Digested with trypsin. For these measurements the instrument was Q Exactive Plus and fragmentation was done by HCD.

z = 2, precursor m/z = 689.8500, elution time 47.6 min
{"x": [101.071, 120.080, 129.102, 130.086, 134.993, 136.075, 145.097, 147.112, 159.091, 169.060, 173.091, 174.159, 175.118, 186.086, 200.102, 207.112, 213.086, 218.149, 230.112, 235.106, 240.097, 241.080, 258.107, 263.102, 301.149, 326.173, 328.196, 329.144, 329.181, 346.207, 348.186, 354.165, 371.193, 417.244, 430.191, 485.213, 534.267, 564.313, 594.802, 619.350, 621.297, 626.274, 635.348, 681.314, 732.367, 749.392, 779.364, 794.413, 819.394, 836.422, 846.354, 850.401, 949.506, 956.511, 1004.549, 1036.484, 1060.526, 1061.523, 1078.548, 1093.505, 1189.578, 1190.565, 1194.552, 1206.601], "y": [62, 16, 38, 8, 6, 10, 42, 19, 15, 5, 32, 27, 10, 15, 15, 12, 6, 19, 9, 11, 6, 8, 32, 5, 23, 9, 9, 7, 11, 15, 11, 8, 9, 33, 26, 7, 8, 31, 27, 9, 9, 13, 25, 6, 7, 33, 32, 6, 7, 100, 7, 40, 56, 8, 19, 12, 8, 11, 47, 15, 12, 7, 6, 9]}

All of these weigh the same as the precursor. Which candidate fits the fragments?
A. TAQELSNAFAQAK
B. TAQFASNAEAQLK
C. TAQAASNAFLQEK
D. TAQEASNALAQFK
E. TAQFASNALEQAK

A = TAQELSNAFAQAK.

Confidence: high, 99%
Marked peaks: 147.112 y1, 218.149 y2, 346.207 y3, 417.244 y4, 564.313 y5, 635.348 y6, 749.392 y7, 836.422 y8, 949.506 y9, 1078.548 y10, 1206.601 y11, 173.091 b2, 301.149 b3, 430.191 b4, 129.102 y1-H2O, 130.086 y1-NH3, 328.196 y3-H2O, 329.181 y3-NH3, 732.367 y7-NH3, 819.394 y8-NH3, 1061.523 y10-NH3, 1189.578 y11-NH3, 594.802 y11-H2O^2, 145.097 a2, 186.086 NA internal, 200.102 AQ internal, 230.112 QE-CO internal, 240.097 QE-H2O internal, 258.107 QE internal, 329.144 AQE internal, 371.193 QEL internal, 101.071 immonium Q, 120.080 immonium F